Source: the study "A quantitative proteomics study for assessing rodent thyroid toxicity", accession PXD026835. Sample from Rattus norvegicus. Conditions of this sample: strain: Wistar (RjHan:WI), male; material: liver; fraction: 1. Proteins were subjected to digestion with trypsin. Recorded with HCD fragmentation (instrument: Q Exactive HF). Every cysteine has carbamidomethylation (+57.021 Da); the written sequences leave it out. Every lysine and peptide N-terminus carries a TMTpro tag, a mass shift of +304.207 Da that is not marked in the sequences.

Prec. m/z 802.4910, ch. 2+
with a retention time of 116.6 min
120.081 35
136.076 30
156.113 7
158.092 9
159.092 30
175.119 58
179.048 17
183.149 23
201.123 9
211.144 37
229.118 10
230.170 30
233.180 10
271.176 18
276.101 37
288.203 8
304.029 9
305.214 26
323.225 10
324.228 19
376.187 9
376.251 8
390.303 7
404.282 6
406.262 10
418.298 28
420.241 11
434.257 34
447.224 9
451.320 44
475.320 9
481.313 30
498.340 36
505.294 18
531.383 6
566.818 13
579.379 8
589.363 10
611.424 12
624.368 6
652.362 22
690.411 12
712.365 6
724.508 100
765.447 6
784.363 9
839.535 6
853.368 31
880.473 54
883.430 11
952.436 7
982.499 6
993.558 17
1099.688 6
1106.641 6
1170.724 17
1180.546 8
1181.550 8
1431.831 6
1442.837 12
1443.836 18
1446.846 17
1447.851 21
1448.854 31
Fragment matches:
- y1 +R, 175.119
- y2 +I, 288.203
- y4 +PL, 498.340
- y5 +L, 611.424
- y6 +L, 724.508
- y7 +D, 839.535
- y9 +FL, 1099.688
- y10 +A, 1170.724
- b1 +E, 434.257
- b2 +A, 505.294
- b3 +F, 652.362
- b4 +L, 765.447
- b5 +D, 880.473
- b6 +L, 993.558
- b7 +L, 1106.641
- y1-17, 158.092
- y2-17, 271.176
- y4-17, 481.313
- a1, 406.262
- a3, 624.368
- internal-LP-28, 183.149
- internal-LD-28, 201.123
- internal-LP, 211.144
- internal-LD, 229.118
- internal-LLP, 324.228
- internal-FLD, 376.187
- internal-AFLD, 447.224
- immonium F, 120.081
- tag ion, 305.214
Suggested sequence: EAFLDLLPLIR, 0.99
Calculated monoisotopic mass: 1602.9670 Da | Precursor error: +0.3 ppm | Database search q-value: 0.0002 | Protein's organism: Rattus norvegicus | Order taken from the database: P8-L9